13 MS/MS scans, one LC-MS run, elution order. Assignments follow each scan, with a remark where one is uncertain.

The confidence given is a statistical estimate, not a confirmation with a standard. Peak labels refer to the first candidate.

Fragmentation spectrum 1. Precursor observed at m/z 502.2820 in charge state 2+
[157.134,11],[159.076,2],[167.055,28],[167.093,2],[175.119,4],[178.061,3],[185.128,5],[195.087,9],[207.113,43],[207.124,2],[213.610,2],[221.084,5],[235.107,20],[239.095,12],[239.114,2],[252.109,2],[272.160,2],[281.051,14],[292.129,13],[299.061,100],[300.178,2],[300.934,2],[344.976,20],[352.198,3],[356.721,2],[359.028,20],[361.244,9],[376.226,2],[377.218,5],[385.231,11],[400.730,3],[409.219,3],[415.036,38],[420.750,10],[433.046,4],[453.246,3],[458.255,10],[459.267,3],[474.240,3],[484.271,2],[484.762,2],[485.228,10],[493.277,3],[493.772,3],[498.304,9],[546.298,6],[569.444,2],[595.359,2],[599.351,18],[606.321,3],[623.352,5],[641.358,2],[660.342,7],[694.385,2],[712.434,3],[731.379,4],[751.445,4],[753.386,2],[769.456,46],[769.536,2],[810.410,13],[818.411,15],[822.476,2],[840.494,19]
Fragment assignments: y2+ (361.244), y3+ (498.304), y4+ (599.351), y4++ (300.178), y5+ (712.434), y5++ (356.721), y6+ (769.456), y6++ (385.231), y7+ (840.494), y7++ (420.750), b2+ (235.107), b3+ (292.129), y6-H2O+ (751.445), y6-H2O++ (376.226), y7-H2O+ (822.476), a2+ (207.113), precursor-H2O++ (493.277), precursor-NH3++ (493.772), int GLT (272.160), int LTH (352.198), int GLTH (409.219), int THK[+86.0368] (453.246)
Leading candidate: YAGLTHK[+86.0368]K - 0.85
Elemental formula: C46H74N12O13
Monoisotopic mass: 1002.5498 Da
Mass error: -0.4 ppm
Bond coverage: 6 of 7
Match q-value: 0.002
Precursor neutral mass: 1002.549 Da

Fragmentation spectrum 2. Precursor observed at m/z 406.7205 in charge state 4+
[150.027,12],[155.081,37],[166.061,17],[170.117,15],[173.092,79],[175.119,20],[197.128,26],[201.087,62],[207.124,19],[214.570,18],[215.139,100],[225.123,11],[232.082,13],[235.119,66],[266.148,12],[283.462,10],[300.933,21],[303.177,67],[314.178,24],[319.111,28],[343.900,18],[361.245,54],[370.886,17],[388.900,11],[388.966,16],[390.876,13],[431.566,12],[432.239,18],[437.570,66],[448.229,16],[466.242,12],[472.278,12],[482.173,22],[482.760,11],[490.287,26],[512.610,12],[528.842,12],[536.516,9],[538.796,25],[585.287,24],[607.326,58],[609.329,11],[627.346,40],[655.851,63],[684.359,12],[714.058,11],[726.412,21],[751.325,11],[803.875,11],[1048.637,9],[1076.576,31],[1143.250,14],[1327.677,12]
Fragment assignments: y2+ (361.245), y3+ (490.287), y4+ (627.346), y4++ (314.178), y5+ (726.412), y6++ (432.239), y8+ (1076.576), y8++ (538.796), y9++ (607.326), y10++ (655.851), y10+++ (437.570), b2+ (201.087), y3-H2O+ (472.278), y4-H2O+ (609.329), a2+ (173.092), int PH-CO (207.124), int PH (235.119), int PHNV (448.229), int PHNVH (585.287), int PHNVHV (684.359)
Leading candidate: AEIPHNVHVHEK[+86.0368]K - 0.85
Elemental formula: C72H114N22O21
Monoisotopic mass: 1622.8529 Da
Mass error: +0.0 ppm
Bond coverage: 9 of 12
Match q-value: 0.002
Precursor neutral mass: 1622.853 Da

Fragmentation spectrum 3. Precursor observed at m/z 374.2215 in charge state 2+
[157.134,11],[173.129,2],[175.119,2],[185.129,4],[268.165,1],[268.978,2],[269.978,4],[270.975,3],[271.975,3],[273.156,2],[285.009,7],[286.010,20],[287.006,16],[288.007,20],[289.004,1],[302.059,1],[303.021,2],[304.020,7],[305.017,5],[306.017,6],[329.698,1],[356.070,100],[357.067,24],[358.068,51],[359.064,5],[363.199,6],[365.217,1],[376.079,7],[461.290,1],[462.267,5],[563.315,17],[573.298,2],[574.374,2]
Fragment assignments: y1+ (175.119), y3+ (363.199), y4+ (462.267), y5+ (563.315), b2+ (185.129), y5-H2O++ (273.156), y6-H2O++ (329.698), b3-H2O+ (268.165), a2+ (157.134), precursor-H2O++ (365.217)
Leading candidate: ALTVTSR - 0.70
Precursor neutral mass: 746.428 Da

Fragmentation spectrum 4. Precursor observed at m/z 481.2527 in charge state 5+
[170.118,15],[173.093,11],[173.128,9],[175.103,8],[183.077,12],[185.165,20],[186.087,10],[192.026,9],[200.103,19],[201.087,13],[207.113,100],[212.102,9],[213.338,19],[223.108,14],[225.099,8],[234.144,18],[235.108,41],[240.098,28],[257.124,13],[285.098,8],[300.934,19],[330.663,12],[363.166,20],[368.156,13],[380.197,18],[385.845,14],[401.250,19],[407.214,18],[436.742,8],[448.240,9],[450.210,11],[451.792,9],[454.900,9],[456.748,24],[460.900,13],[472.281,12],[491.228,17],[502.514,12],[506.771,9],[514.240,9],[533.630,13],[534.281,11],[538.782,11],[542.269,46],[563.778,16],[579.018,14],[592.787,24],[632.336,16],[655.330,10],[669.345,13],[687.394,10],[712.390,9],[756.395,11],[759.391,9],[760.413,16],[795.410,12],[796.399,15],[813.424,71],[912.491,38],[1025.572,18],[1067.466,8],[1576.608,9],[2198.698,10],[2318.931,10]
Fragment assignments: y2+ (234.144), y5+ (542.269), y6+ (756.395), y7+ (813.424), y7++ (407.214), y8+ (912.491), y8++ (456.748), y9+ (1025.572), y14+++ (533.630), b2+ (235.108), b3+ (363.166), b4+ (491.228), b14++ (795.410), y7-NH3+ (796.399), y8-NH3++ (448.240), a2+ (207.113), int QG (186.087), int AQ (200.103), int SH (225.099), int QQ (257.124)
Leading candidate: YAQQQGQSHLHVIVGK[+86.0368]GNHSK - 0.90
Elemental formula: C104H164N34O32
Monoisotopic mass: 2401.2251 Da
Mass error: +0.8 ppm
Bond coverage: 10 of 20
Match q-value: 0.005
Precursor neutral mass: 2401.227 Da

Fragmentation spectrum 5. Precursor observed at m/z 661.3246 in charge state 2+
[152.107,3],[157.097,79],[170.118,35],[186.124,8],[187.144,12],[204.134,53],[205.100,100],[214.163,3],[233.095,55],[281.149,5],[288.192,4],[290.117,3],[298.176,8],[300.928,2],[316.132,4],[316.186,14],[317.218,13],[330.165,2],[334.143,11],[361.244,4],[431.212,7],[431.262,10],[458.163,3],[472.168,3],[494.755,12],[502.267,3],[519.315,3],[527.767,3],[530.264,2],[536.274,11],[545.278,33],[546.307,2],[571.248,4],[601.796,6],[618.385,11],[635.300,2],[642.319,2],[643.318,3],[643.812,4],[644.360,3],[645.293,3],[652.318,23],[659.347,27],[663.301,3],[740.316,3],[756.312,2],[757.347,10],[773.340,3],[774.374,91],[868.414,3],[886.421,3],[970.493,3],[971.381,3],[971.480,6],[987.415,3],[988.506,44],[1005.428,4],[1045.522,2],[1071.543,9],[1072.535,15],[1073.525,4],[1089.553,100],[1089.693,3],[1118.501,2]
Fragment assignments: y2+ (204.134), y3+ (317.218), y4+ (431.262), y6+ (659.347), y7+ (774.374), y8+ (988.506), y8++ (494.755), y9+ (1089.553), y9++ (545.278), b2+ (233.095), b3+ (334.143), b5+ (663.301), b8+ (1005.428), y2-H2O+ (186.124), y6-NH3+ (642.319), y7-NH3+ (757.347), y8-H2O+ (970.493), y8-NH3+ (971.480), y9-H2O+ (1071.543), y9-NH3+ (1072.535), y9-H2O++ (536.274), y10-H2O++ (601.796), b3-H2O+ (316.132), b4-H2O+ (530.264), b5-H2O+ (645.293), b8-H2O+ (987.415), a2+ (205.100), precursor-H2O++ (652.318), int TK[+86.0368]-CO (288.192), int TK[+86.0368]-H2O (298.176), int TK[+86.0368] (316.186), int K[+86.0368]D (330.165), int TK[+86.0368]D (431.212), int DNNN (458.163)
Leading candidate: TMTK[+86.0368]DNNNLGK - 0.90
Elemental formula: C53H92N16O21S
Monoisotopic mass: 1320.6344 Da
Mass error: +0.2 ppm
Bond coverage: 7 of 10
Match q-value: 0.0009
Precursor neutral mass: 1320.635 Da

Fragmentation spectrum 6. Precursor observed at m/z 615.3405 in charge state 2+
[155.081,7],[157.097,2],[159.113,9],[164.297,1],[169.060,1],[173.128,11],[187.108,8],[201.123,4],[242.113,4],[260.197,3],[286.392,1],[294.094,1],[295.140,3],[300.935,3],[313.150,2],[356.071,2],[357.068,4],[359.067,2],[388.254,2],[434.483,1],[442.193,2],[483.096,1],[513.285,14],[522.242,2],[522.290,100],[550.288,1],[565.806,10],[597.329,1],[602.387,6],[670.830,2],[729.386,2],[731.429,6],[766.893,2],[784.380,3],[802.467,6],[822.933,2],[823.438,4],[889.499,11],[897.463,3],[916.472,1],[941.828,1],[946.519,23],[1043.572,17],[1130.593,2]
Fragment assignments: y2+ (260.197), y3+ (388.254), y4+ (602.387), y5+ (731.429), y6+ (802.467), y7+ (889.499), y8+ (946.519), y9+ (1043.572), y9++ (522.290), y10++ (565.806), b2+ (187.108), y9-H2O++ (513.285), a2+ (159.113), int PG (155.081), int SPG (242.113), int PGSA (313.150), int PGSAE (442.193)
Leading candidate: VSPGSAEK[+86.0368]QLK - 0.90
Elemental formula: C53H92N14O19
Monoisotopic mass: 1228.6663 Da
Mass error: +0.1 ppm
Bond coverage: 9 of 10
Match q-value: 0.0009
Precursor neutral mass: 1228.666 Da

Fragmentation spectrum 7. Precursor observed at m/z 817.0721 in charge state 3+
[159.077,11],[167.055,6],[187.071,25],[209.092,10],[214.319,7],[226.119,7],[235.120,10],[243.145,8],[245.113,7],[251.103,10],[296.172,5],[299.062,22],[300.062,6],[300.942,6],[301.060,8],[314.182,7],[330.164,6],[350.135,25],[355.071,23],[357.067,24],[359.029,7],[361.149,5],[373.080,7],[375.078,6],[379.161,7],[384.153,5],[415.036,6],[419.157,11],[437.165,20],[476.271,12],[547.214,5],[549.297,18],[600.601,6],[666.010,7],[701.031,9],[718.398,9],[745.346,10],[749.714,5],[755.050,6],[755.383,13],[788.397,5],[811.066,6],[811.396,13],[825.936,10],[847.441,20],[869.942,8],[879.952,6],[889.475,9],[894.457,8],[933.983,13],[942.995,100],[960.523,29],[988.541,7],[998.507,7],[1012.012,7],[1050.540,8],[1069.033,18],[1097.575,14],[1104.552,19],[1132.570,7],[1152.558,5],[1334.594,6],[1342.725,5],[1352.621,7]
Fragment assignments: y3+ (476.271), y5+ (718.398), y6+ (847.441), y7+ (960.523), y8+ (1097.575), y8++ (549.297), y13++ (825.936), y15++ (942.995), y17++ (1050.540), y18+++ (755.050), b2+ (187.071), b3+ (350.135), b4+ (437.165), b12+ (1352.621), b13++ (745.346), y2-NH3+ (245.113), y15-H2O++ (933.983), y16-NH3++ (998.507), b4-H2O+ (419.157), b5-H2O+ (547.214), a2+ (159.077), precursor-H2O+++ (811.066), precursor-NH3+++ (811.396), int QP (226.119), int PH (235.120), int YS (251.103), int K[+86.0368]D (330.164), int YSQ-H2O (361.149), int YSQ (379.161), y18+++ M+1 (755.383)
Leading candidate: GEYSQPHTTITHHLELEK[+86.0368]DK - 0.65 / GEYSQPHTTITHHLELEKDK[+86.0368] - 0.20
The site of the modification is ambiguous.
Precursor neutral mass: 2448.194 Da

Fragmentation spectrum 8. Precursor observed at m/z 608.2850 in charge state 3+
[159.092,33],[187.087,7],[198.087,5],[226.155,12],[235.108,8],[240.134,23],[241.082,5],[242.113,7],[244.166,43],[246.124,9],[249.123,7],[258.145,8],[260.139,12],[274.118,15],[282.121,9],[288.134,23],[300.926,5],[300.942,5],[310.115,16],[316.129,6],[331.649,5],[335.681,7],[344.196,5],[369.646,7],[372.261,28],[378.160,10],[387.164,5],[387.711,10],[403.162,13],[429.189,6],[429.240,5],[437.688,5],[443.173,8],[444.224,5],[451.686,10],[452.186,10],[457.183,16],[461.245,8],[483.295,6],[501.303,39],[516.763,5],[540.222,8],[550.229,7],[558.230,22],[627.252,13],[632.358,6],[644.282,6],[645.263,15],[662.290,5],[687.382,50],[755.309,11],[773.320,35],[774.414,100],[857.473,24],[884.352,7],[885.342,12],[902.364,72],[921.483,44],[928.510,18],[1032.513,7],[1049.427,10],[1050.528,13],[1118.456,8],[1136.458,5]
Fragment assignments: y2+ (244.166), y3+ (372.261), y4+ (501.303), y5+ (687.382), y5++ (344.196), y6+ (774.414), y6++ (387.711), y7+ (921.483), y7++ (461.245), y8+ (1050.528), b3+ (310.115), b4+ (457.183), b5+ (558.230), b6+ (645.263), b7+ (773.320), b7++ (387.164), b8+ (902.364), b8++ (451.686), b9+ (1049.427), b10+ (1136.458), y2-H2O+ (226.155), y4-H2O+ (483.295), y5-NH3++ (335.681), y8-H2O+ (1032.513), y8-H2O++ (516.763), b5-H2O+ (540.222), b6-H2O+ (627.252), b7-H2O+ (755.309), b7-H2O++ (378.160), b8-H2O+ (884.352), b8-NH3+ (885.342), b8-NH3++ (443.173), b10-H2O+ (1118.456), a3+ (282.121), a4+ (429.189), int FS (235.108), int EK-H2O (240.134), int SW-CO (246.124), int FT (249.123), int EK (258.145), int SW (274.118), int WE-CO (288.134), int WE (316.129), int SWE (403.162), int WEK (444.224), int EFSW (550.229), immonium W (159.092), b8++ M+1 (452.186)
Leading candidate: N[+0.9840]GHFTSQEFSWEKPK - 0.99
Elemental formula: C83H115N21O26
Monoisotopic mass: 1821.8322 Da
Mass error: +0.5 ppm
Bond coverage: 11 of 14
Precursor neutral mass: 1821.833 Da

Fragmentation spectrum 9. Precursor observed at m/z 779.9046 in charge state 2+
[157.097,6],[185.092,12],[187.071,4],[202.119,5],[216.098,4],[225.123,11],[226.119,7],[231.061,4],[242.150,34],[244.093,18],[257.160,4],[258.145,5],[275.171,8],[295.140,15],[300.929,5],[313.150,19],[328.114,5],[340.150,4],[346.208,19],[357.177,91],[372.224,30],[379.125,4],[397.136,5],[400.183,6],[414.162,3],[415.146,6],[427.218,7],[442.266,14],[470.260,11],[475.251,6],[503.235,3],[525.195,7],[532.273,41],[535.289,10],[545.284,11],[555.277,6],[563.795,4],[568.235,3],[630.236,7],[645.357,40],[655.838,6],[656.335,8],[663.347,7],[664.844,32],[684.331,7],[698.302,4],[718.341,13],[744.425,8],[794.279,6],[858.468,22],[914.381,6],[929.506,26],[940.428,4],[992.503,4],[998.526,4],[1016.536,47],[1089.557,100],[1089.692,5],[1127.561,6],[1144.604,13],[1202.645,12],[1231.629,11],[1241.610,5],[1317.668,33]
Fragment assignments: y2+ (275.171), y3+ (372.224), y4+ (535.289), y5+ (663.347), y7+ (992.503), y8+ (1089.557), y8++ (545.284), y9+ (1202.645), y10+ (1317.668), b2+ (242.150), b3+ (357.177), b4+ (470.260), y2-H2O+ (257.160), y2-NH3+ (258.145), b2-NH3+ (225.123), b3-NH3+ (340.150), a4+ (442.266), int QD-CO (216.098), int PQ (226.119), int QD (244.093), int PK[+86.0368]D (427.218), int PK[+86.0368]DQ (555.277), int PK[+86.0368]DQY (718.341)
Leading candidate: IQDLPK[+86.0368]DQYPQK - 0.90
Elemental formula: C70H111N17O23
Monoisotopic mass: 1557.8039 Da
Mass error: -5.9 ppm
Bond coverage: 8 of 11
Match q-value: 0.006
Precursor neutral mass: 1557.795 Da

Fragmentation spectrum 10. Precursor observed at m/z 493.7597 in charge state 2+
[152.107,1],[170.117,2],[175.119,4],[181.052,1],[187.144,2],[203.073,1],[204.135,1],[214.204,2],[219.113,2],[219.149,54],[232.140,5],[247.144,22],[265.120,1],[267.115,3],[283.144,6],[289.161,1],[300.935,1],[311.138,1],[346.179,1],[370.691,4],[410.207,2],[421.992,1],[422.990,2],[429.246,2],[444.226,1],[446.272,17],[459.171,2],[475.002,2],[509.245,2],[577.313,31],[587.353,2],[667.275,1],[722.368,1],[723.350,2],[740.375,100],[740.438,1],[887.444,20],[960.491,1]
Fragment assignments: y1+ (175.119), y2+ (232.140), y3+ (446.272), y4+ (577.313), y4++ (289.161), y5+ (740.375), y5++ (370.691), y6+ (887.444), y6++ (444.226), b2+ (247.144), b3+ (410.207), y3-NH3+ (429.246), y5-NH3+ (723.350), a2+ (219.149), int FY-CO (283.144), int FY (311.138), int MK[+86.0368] (346.179), int YMK[+86.0368] (509.245)
Leading candidate: VFYMK[+86.0368]GR - 0.90
Elemental formula: C46H71N11O11S
Monoisotopic mass: 985.5055 Da
Mass error: -0.7 ppm
Bond coverage: 6 of 6
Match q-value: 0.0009
Precursor neutral mass: 985.505 Da

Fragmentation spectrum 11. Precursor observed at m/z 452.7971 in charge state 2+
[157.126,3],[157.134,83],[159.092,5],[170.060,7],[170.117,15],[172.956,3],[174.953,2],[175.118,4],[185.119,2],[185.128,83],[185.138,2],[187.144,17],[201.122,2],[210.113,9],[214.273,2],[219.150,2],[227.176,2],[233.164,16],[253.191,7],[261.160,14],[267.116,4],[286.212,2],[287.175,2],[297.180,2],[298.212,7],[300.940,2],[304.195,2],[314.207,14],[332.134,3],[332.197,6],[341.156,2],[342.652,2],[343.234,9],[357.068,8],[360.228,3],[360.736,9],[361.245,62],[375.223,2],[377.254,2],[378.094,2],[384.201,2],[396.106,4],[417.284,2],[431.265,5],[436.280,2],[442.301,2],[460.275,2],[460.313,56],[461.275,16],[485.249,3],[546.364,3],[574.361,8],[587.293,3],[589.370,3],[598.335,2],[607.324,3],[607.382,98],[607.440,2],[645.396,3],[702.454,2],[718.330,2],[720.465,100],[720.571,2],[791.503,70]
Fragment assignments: y2+ (361.245), y3+ (460.313), y4+ (607.382), y4++ (304.195), y5+ (720.465), y5++ (360.736), y6+ (791.503), b2+ (185.128), b3+ (298.212), y2-H2O+ (343.234), y3-H2O+ (442.301), y4-H2O+ (589.370), a2+ (157.134), int IF-CO (233.164), int IF (261.160), int VK[+86.0368]-CO (286.212), int VK[+86.0368] (314.207), int AIF (332.197), int IFV (360.228), int AIFV (431.265), int FVK[+86.0368] (461.275), int IFVK[+86.0368] (574.361)
Leading candidate: IAIFVK[+86.0368]K - 0.40 / LAIFVK[+86.0368]K - 0.40 / IAIFVKK[+86.0368] - 0.05
Precursor neutral mass: 903.580 Da

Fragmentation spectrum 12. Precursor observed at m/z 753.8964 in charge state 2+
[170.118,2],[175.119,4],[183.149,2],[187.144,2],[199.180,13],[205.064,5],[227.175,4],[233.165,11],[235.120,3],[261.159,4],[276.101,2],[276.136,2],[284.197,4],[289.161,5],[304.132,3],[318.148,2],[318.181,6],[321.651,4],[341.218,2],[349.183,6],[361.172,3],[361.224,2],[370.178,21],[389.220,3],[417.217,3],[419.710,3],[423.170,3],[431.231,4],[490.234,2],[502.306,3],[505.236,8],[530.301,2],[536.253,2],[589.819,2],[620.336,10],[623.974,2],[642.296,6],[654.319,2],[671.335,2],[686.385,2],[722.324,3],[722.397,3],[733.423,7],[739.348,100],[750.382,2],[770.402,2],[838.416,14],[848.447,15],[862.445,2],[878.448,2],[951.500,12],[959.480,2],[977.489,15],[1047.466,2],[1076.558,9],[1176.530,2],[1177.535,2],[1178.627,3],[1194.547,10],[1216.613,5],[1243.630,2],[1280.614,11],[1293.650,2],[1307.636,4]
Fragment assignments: y1+ (175.119), y3+ (349.183), y5+ (620.336), y6+ (733.423), y7+ (848.447), y8+ (977.489), y9+ (1076.558), y11+ (1280.614), b2+ (227.175), b3+ (284.197), b4+ (431.231), b5+ (530.301), y8-H2O+ (959.480), y11-CH4SO+ (1216.613), a2+ (199.180), a5+ (502.306), int GM[+15.9949]V (304.132), int IGM[+15.9949] (318.148), int IGM[+15.9949]V (417.217)
Leading candidate: LIGM[+15.9949]VEDLGK[+86.0368]SSR - 0.90
Elemental formula: C63H111N17O23S
Monoisotopic mass: 1505.7759 Da
Mass error: +1.5 ppm
Bond coverage: 9 of 12
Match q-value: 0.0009
Precursor neutral mass: 1505.778 Da

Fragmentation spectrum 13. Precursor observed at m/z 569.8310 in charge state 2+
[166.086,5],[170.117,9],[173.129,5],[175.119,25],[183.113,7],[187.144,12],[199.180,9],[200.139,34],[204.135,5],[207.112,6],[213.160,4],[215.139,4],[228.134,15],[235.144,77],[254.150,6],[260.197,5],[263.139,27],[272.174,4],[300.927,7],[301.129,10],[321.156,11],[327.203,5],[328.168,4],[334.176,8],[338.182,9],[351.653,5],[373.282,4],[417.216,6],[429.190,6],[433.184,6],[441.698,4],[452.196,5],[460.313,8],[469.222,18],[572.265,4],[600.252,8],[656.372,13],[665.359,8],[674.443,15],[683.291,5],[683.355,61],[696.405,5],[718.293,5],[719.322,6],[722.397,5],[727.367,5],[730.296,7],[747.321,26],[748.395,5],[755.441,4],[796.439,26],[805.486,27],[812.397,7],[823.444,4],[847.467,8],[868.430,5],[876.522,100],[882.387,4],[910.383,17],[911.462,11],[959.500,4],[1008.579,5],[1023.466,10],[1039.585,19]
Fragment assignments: y2+ (260.197), y3+ (373.282), y4+ (460.313), y5+ (674.443), y6+ (805.486), y7+ (876.522), y8+ (1039.585), b2+ (263.139), b3+ (334.176), a2+ (235.144), int AMK[+86.0368] (417.216)
Leading candidate: VYAMK[+86.0368]SLIK - 0.90
Elemental formula: C53H91N11O14S
Monoisotopic mass: 1137.6468 Da
Mass error: +0.6 ppm
Bond coverage: 7 of 8
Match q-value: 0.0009
Precursor neutral mass: 1137.647 Da

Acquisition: Mycelia grown in YEPD, lysed in urea buffer, TCA/acetone precipitated, trypsin digested, high-pH reverse-phase fractionated, anti-lactyllysine immunoaffinity enriched; nanoLC C18 reversed-phase, Q Exactive Orbitrap data-dependent MS/MS. Sample details: organism: Botrytis cinerea; strain: B05.10; material: mycelium; genotype: wild type; medium: YEPD; extract: anti-lactyllysine enriched tryptic peptides. The proteins underwent trypsin digestion. MS/MS on Q Exactive HF, fragmentation by HCD.